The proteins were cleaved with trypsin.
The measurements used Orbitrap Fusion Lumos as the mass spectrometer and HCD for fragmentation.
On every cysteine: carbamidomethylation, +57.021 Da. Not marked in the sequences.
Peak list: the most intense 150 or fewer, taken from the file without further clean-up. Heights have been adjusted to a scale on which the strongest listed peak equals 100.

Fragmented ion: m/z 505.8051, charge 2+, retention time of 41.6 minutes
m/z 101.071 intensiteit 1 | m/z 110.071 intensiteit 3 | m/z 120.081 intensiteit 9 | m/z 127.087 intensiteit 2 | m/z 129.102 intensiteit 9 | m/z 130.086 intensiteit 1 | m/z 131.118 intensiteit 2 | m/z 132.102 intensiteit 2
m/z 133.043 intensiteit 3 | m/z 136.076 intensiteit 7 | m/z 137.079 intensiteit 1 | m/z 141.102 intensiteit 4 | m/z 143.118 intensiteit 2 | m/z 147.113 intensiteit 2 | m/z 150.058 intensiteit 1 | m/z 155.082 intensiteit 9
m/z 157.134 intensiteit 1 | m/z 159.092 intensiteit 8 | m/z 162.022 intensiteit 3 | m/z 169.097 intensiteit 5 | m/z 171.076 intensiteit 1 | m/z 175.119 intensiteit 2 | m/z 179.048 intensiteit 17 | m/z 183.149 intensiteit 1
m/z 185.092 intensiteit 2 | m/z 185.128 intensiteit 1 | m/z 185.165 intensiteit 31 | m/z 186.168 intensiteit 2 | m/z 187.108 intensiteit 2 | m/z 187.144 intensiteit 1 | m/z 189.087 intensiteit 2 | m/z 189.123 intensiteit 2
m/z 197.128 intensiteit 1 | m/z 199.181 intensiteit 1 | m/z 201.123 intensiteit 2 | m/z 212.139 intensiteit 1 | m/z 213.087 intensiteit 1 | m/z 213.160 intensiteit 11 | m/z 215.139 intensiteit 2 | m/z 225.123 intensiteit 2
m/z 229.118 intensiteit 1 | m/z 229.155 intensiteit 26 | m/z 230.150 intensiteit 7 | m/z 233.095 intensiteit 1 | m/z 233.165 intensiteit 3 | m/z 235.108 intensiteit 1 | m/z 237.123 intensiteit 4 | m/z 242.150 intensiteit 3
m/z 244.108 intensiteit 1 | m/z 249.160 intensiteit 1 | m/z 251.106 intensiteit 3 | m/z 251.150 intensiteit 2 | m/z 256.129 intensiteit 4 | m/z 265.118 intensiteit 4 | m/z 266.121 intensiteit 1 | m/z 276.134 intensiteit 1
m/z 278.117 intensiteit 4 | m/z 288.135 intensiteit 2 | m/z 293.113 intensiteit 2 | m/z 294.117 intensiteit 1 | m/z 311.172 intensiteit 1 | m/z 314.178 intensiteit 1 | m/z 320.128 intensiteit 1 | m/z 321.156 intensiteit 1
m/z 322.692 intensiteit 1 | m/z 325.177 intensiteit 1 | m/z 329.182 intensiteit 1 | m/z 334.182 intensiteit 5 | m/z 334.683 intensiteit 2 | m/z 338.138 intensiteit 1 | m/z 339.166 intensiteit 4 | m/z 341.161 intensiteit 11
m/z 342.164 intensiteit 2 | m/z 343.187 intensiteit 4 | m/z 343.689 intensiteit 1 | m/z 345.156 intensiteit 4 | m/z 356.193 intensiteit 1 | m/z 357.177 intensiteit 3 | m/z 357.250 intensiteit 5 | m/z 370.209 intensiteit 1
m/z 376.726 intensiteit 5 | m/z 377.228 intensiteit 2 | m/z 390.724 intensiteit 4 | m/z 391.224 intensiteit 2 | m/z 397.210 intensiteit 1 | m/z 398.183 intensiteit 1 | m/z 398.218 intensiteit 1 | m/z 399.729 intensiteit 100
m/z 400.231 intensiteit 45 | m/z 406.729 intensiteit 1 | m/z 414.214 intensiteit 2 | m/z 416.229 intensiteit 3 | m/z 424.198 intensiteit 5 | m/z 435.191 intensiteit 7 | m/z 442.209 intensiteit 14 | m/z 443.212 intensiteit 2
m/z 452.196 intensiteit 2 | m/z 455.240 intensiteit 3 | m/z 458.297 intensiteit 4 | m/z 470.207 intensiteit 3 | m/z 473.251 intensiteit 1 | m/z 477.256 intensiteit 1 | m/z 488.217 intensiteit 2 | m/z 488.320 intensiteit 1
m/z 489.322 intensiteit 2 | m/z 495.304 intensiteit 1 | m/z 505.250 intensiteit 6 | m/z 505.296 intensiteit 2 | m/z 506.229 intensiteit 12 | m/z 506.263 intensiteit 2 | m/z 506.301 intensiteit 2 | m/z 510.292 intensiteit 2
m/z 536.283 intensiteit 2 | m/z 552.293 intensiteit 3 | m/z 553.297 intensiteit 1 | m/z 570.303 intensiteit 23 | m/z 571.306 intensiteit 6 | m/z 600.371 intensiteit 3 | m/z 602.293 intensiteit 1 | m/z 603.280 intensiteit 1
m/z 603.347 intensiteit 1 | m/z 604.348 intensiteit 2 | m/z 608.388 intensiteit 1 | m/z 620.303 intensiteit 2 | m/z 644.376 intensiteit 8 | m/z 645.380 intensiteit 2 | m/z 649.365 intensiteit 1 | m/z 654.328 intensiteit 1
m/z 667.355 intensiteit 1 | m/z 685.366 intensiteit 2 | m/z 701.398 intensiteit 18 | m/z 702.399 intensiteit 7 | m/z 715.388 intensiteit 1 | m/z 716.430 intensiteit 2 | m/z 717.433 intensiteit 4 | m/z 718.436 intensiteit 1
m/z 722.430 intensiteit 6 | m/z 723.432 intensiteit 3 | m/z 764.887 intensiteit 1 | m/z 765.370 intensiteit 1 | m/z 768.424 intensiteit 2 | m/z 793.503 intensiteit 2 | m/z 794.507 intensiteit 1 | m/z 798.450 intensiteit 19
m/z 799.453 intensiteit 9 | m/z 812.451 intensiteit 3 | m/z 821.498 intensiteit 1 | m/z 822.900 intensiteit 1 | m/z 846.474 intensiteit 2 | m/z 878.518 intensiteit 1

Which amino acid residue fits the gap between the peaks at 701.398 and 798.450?
A difference of 97.052 is observed; it matches proline (P), residue mass 97.053.

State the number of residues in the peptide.
Length: 9 residues.

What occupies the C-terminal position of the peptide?
L/I, leucine or isoleucine.

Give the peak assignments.
ion	m/z
y1	132.102
y2	229.155
y3	357.250
y4	458.297
y5	644.376
y5(2+)	322.692
y6	701.398
y7	798.450
y7(2+)	399.729
b2	213.160
y5-17(2+)	314.178
y7-18(2+)	390.724
a2	185.165
PG-28 internal	127.087
PG internal	155.082
VP internal	197.128
TK-18 internal	212.139
TK internal	230.150
GW internal	244.108
WT internal	288.135
PGW internal	341.161
GWT internal	345.156
WTK-18 internal	398.218
WTK internal	416.229
PGWT internal	442.209
GWTK internal	473.251
PGWTK internal	570.303
PGWTKP internal	667.355
immonium W	159.092
a2 isotope	186.168
PGW internal isotope	342.164
y7-18(2+) isotope	391.224
y7(2+) isotope	400.231
PGWT internal isotope	443.212
PGWTK internal isotope	571.306
y5 isotope	645.380
y6 isotope	702.399
y7 isotope	799.453

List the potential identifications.
LVPGWTKPI (0.99)

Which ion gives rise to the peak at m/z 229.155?
The annotation at m/z 229.155 is y2, which stands for the last 2 residues (PI), charge 1+.

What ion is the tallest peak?
That's y7(2+) at m/z 399.729, in other words the last 7 residues (PGWTKPI), charge 2+.

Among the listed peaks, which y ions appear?
y1, y2, y3, y4, y5, y6 and y7.

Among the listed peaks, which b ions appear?
b2.